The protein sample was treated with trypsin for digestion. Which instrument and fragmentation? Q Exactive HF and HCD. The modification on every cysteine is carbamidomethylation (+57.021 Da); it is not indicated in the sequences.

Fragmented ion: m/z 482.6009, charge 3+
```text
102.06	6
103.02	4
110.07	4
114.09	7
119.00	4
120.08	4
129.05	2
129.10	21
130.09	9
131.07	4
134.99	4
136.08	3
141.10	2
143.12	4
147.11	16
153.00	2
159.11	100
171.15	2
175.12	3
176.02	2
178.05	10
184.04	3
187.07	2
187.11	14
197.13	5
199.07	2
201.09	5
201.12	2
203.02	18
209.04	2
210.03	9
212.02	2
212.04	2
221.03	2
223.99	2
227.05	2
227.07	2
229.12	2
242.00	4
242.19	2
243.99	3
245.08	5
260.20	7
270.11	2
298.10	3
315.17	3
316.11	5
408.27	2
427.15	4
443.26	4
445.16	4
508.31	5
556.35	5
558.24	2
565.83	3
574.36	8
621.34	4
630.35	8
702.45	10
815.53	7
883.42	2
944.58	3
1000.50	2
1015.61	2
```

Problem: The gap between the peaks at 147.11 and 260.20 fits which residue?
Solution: The difference is 113.09, which corresponds to leucine or isoleucine (L/I), residue mass 113.08.

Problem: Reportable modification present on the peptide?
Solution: The answer is no.

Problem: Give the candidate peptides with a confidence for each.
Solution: SVEDAEIKTNVLK (almost certain, 99%)

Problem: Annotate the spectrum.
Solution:
159.11,a2
129.10,y1-H2O
147.11,y1
187.11,b2
702.45,y6
130.09,y1-NH3
630.35,y11²⁺
574.36,y5
260.20,y2
815.53,y7
102.06,imm(E)
316.11,int(EDA)
245.08,int(ED)
201.09,int(AE)
508.31,y9²⁺
556.35,y5-H2O
621.34,y11-H2O²⁺
445.16,int(EDAE)
443.26,int(KTNV)
298.10,int(EDA-H2O)
565.83,y10²⁺
315.17,int(TNV)
944.58,y8
201.12,int(VE-CO)
242.19,y2-H2O
227.07,int(ED-H2O)
1015.61,y9
408.27,y7²⁺
187.07,int(DA)
229.12,int(VE)

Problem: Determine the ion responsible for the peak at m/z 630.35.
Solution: The peak at m/z 630.35 is assigned to y11²⁺, which represents the last 11 residues (EDAEIKTNVLK), charge 2+.